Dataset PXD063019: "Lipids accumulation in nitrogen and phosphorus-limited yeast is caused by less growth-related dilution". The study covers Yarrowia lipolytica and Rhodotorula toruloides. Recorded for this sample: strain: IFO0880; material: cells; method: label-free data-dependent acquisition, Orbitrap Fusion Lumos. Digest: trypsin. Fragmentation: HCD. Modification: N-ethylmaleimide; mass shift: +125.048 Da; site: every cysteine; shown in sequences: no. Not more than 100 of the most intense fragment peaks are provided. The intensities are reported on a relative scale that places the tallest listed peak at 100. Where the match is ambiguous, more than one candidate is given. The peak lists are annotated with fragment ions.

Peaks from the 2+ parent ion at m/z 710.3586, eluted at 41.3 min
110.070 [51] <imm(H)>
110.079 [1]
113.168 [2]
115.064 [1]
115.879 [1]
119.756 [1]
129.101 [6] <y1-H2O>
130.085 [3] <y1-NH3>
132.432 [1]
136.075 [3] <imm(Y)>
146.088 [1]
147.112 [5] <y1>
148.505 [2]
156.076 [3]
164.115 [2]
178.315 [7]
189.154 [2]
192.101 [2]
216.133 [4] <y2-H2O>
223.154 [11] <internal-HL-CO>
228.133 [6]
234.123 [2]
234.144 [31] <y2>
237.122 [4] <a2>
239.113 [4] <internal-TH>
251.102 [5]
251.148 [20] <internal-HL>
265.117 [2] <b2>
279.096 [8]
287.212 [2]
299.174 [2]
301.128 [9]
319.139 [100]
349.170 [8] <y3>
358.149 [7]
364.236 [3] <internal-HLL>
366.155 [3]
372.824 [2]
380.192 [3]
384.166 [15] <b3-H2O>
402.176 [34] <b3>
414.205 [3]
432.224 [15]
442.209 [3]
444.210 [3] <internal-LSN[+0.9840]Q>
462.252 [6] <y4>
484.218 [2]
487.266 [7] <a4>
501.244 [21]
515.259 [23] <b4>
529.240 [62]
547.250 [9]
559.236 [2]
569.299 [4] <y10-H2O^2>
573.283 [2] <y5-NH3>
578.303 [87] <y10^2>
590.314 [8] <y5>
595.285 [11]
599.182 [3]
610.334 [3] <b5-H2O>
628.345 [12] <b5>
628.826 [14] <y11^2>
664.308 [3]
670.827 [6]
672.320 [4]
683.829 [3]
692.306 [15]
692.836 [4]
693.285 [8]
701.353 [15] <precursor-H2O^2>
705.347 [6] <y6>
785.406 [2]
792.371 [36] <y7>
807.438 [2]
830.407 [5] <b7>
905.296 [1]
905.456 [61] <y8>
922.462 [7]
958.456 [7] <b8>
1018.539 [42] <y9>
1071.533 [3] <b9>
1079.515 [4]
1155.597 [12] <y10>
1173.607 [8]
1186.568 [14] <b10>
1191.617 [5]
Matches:
1) YTHLLSN[+0.9840]QLDSK (confidence 0.99)
Modifications: deamidation on N7
Calculated monoisotopic mass: 1418.7042 Da
Cleavages seen: 11 of 11
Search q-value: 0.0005